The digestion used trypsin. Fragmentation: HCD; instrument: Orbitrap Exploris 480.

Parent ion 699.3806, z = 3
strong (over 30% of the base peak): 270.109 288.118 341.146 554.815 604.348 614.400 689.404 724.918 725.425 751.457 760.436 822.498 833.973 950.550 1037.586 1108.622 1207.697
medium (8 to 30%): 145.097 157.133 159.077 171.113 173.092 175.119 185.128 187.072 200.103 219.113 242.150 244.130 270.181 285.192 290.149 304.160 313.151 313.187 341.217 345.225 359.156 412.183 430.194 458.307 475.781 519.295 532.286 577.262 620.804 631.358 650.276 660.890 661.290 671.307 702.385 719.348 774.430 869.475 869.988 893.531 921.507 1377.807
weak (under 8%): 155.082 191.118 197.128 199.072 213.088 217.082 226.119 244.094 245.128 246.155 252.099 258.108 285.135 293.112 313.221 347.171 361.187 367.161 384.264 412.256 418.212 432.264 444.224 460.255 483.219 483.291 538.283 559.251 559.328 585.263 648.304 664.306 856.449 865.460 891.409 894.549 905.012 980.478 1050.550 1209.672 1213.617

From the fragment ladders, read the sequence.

The neutral mass of the precursor (m/z 699.3806, 3+) is 2095.120 Da.

y series, C-terminal end first, starting from the mass of water plus a proton (19.018):
y1 175.119: +156.101 = R
y2 246.155: +71.036 = A
y3 345.225: +99.070 = V
y4 458.307: +113.082 = L/I
y? 614.400: +156.093 = tentatively R, or G + V, order unknown
y? 751.457: +137.057 = H
y? 822.498: +71.041 = A
y? 893.531: +71.033 = A
y? 950.550: +57.019 = G
y? 1037.586: +87.036 = S
y? 1108.622: +71.036 = A
y? 1207.697: +99.075 = V
y? 1377.807: +170.110 = tentatively A + V, or G + L/I, order unknown
Between the last y ion and the whole peptide (MH+): 718.32 = a gap of unknown composition

b fragments, read from the N-terminus, starting with one proton (1.007):
b? 187.072: +186.065 = tentatively W, or A + D, or E + G, order unknown
b? 288.118: +101.046 = T
b? 359.156: +71.038 = A
b? 430.194: +71.038 = A
b? 577.262: +147.068 = F
b? 648.304: +71.042 = A

Given the precursor mass, the b ion at 648.304 and the y ion at 1377.807 break bonds that are 71.02 apart: A

What the steps support is <186.065>TAAFAA<170.110>VASGAAH<156.093>LVAR; they leave the rest open. Each L may be isoleucine.

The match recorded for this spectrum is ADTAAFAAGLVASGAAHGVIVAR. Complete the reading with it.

186.065 = AD (calculated 186.064)
170.110 = GL (calculated 170.106)
156.093 = GV (calculated 156.090)
Its calculated mass is 2095.117 Da, and the precursor gives 2095.120.

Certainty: 99%
Fragment ions: int. TA-28 at 145.097, int. TA-18 at 155.082, a2 at 159.077, int. GL at 171.113, int. TA at 173.092, y1 at 175.119, b2 at 187.072, int. AF-28 at 191.118, int. DT-18 at 199.072, int. AAG at 200.103, int. DT at 217.082, int. AF at 219.113, int. TAA-18 at 226.119, int. AGL at 242.150, int. TAA at 244.130, y2 at 246.155, b3-18 at 270.109, int. GLV at 270.181, b3 at 288.118, int. AAF at 290.149, int. AAGL at 313.187, b4-18 at 341.146, int. AGLV at 341.217, y3 at 345.225, int. FAAG at 347.171, b4 at 359.156, int. AAFA at 361.187, b5-18 at 412.183, b5 at 430.194, y4 at 458.307, y10^2+ at 475.781, y11^2+ at 519.295, y12^2+ at 554.815, b6-18 at 559.251, b6 at 577.262, y13^2+ at 604.348, y6 at 614.400, b7 at 648.304, y14^2+ at 660.890, y15^2+ at 689.404, y16^2+ at 724.918, y16^2+ iso1 at 725.425, y7 at 751.457, y17^2+ at 760.436, y8 at 822.498, y18^2+ at 833.973, y9 at 893.531, y20^2+ at 905.012, y10 at 950.550, y11 at 1037.586, y12 at 1108.622, y13 at 1207.697, y15 at 1377.807